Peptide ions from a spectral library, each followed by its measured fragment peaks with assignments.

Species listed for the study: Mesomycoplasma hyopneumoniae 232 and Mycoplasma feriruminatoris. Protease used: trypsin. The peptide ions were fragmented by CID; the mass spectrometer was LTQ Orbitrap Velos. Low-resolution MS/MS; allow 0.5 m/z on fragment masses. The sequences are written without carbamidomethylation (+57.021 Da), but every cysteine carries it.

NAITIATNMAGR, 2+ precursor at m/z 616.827
232.07	11	y2+
299.18	29	b3+
303.19	6	y3+
358.21	5	?
382.22	20	b4-H2O+
400.27	15	b4+
434.27	11	y4+
495.36	30	b5-H2O+
508.44	8	?
513.38	8	b5+
515.40	10	y10-H2O++
524.31	10	y10++
537.55	8	?
548.35	24	y5+
549.35	6	y5+ isotope
551.54	5	?
566.36	12	b6-H2O+
567.44	8	?
581.43	5	?
584.45	14	b6+
589.50	6	?
649.38	48	y6+
667.44	9	b7-H2O+
681.34	8	?
685.43	8	b7+
702.33	9	y7-H2O+
711.98	6	?
720.39	93	y7+
721.05	8	?
792.66	8	?
799.48	5	b8+
815.46	5	y8-H2O+
833.50	41	y8+
916.54	10	y9-H2O+
930.59	6	b9+
934.54	100	y9+
935.34	5	?
983.60	6	b10-H2O+
1001.53	28	b10+
1047.65	14	y10+
Probability: 0.99

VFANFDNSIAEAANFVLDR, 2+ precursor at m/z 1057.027
403.26	11	y3+
502.44	12	y4+
649.32	9	?
762.18	10	?
763.56	28	y6+
831.83	8	?
834.60	38	y7+
835.55	17	y7+ isotope
905.57	65	y8+
906.68	18	y8+ isotope
964.10	8	?
979.65	9	?
986.57	19	?
991.63	18	b9-NH3+
992.52	10	b9-NH3+ isotope
1000.86	11	?
1006.17	11	?
1006.80	16	?
1008.84	8	?
1010.87	16	?
1016.74	17	y9-H2O+
1017.65	10	?
1021.19	10	?
1025.46	9	?
1027.41	7	?
1105.64	100	y10+
1106.81	35	y10+ isotope
1136.55	9	?
1148.21	12	?
1162.30	15	?
1176.43	9	?
1216.64	9	?
1218.87	23	y11+
1246.63	8	?
1305.77	14	y12+
1328.30	9	?
1341.76	19	?
1419.91	15	y13+
1494.64	11	?
1534.99	21	y14+
Probability: 0.99

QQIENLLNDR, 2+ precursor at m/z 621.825
211.10	10	?
239.07	23	b2-H2O+
240.02	11	?
290.10	10	y2+
325.13	15	?
352.16	11	b3-H2O+
353.14	33	b3-NH3+
404.16	67	y3+
405.06	9	y3+ isotope
481.26	16	b4-H2O+
482.21	17	b4-NH3+
485.23	12	?
493.63	15	?
500.27	8	y4-NH3+
517.27	100	y4+
518.26	15	y4+ isotope
590.13	7	?
595.47	21	?
630.35	39	y5+
691.29	11	?
692.33	8	?
708.36	13	b6-H2O+
709.32	100	b6-NH3+
710.35	25	b6-NH3+ isotope
727.38	12	y6-NH3+
735.67	11	?
744.42	96	y6+
745.43	14	y6+ isotope
805.51	12	?
821.47	13	b7-H2O+
822.46	23	b7-NH3+
823.42	7	b7-NH3+ isotope
856.39	20	y7-NH3+
873.40	75	y7+
874.49	23	y7+ isotope
986.51	69	y8+
987.50	18	y8+ isotope
1033.62	9	?
1050.52	29	b9-H2O+
1051.52	10	?
Probability: 0.99